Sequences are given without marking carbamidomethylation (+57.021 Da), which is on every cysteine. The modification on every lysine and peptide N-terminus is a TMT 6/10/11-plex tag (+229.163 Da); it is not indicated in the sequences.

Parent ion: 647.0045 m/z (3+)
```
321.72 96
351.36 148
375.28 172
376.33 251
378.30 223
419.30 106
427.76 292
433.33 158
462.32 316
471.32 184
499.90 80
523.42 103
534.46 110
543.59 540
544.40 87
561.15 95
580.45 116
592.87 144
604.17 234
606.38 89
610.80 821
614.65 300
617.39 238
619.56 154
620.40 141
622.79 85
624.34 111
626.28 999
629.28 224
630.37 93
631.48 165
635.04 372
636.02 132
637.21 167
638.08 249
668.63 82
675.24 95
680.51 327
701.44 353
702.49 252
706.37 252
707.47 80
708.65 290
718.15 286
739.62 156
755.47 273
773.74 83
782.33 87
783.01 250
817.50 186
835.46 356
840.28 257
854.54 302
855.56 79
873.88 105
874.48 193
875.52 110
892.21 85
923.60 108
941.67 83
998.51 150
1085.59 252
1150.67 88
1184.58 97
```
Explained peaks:
m/z 543.59: y9++
m/z 835.46: y7
m/z 462.32: y4
m/z 854.54: b6
m/z 755.47: b5
m/z 1085.59: y9
m/z 706.37: y6
m/z 783.01: b12++
m/z 617.39: b9++
m/z 471.32: b7++
m/z 375.28: y3
m/z 739.62: b11++
m/z 998.51: y8
m/z 592.87: y10++
m/z 923.60: b7-H2O
m/z 1184.58: y10
m/z 941.67: b7
m/z 707.47: y6 iso1
m/z 499.90: y8++
m/z 855.56: b6 iso1
First choice: GQQVIVSYEDESSLR
Reliability: almost certain, 99%
Modified residues: only the fixed ones; Precursor mass error: +1.0 ppm; Matched intensity: 31%; Bond coverage: 7 of 14; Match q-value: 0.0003; Protein: PI-PLC X domain-containing protein 1 (PLCXD1, Q9NUJ7); Protein positions: 195-209; Species: Homo sapiens

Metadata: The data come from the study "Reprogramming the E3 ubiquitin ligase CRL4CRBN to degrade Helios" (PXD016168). Sample: Homo sapiens. For digestion, trypsin was used. For these measurements the instrument was Orbitrap Fusion Lumos and fragmentation was done by CID. Fragments were measured at unit resolution, so match them within 0.5 m/z.